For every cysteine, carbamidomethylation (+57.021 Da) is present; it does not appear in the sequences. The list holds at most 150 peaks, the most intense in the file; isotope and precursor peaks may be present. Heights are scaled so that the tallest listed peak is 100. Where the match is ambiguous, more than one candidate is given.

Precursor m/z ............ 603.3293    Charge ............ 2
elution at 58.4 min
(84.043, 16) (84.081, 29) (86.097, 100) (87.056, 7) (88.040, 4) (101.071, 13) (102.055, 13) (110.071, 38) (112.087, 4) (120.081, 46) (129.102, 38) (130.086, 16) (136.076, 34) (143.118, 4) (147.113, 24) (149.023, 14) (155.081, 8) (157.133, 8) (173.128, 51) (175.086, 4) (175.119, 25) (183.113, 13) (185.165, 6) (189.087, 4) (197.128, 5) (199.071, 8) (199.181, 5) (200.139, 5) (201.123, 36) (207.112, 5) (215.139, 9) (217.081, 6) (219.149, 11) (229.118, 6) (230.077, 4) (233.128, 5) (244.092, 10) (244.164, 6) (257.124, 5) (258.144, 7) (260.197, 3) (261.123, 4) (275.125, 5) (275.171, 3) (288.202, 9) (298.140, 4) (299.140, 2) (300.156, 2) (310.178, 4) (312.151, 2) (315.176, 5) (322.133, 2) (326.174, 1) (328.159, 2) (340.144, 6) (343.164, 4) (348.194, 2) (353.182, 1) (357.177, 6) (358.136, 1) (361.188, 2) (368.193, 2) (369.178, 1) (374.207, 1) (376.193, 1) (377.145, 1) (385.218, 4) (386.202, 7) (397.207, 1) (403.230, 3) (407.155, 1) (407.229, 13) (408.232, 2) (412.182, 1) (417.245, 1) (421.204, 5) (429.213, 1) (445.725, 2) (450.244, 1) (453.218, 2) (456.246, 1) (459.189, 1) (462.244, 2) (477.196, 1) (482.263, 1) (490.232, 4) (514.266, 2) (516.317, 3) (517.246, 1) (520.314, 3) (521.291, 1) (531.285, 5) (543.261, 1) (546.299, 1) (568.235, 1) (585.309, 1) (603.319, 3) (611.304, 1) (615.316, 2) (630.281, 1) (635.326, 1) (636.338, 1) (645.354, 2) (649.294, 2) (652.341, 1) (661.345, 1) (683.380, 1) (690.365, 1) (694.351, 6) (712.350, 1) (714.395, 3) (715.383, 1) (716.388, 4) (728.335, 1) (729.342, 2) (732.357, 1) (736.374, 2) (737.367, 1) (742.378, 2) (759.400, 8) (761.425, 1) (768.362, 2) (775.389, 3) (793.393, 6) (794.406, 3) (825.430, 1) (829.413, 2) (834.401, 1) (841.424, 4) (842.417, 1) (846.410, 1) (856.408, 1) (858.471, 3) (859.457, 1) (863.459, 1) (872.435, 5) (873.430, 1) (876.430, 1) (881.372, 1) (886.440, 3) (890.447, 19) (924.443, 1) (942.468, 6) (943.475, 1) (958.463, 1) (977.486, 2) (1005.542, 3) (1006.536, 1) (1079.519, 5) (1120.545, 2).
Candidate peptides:
* TVFVNEIQQK - near certain, 99%
Monoisotopic mass: 1204.6452 Da
Mass error: -0.9 ppm
Intensity explained: 50%
Cleavages seen: 8 of 9
Protein match: Tetraspanin (G4VS95)
Residues: 160-169
Protein's organism: Schistosoma mansoni
Precursor neutral mass: 1204.644 Da
Stretches of unproven order: T1-V2
Fragment annotation: 84.04 (immonium E-H2O) | 84.08 (immonium K-NH3) | 86.10 (immonium L/I) | 87.06 (immonium N) | 101.07 (immonium Q) | 102.06 (immonium E) | 120.08 (immonium F) | 129.10 (y1-H2O) | 130.09 (y1-NH3) | 147.11 (y1) | 173.13 (a2) | 183.11 (b2-H2O) | 201.12 (b2) | 258.14 (y2-NH3) | 275.17 (y2) | 343.16 (int VNE) | 348.19 (b3) | 357.18 (int NEI) | 361.19 (int FVN) | 385.22 (y3-H2O) | 386.20 (y3-NH3) | 403.23 (y3) | 456.25 (int VNEI) | 490.23 (int FVNE) | 516.32 (y4) | 645.35 (y5) | 742.38 (y6-NH3) | 759.40 (y6) | 858.47 (y7) | 1005.54 (y8)

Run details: Biological source: Schistosoma mansoni. The sample: material: male head; time: adult, 45 days after mouse infection; sex: male. Digestion: trypsin.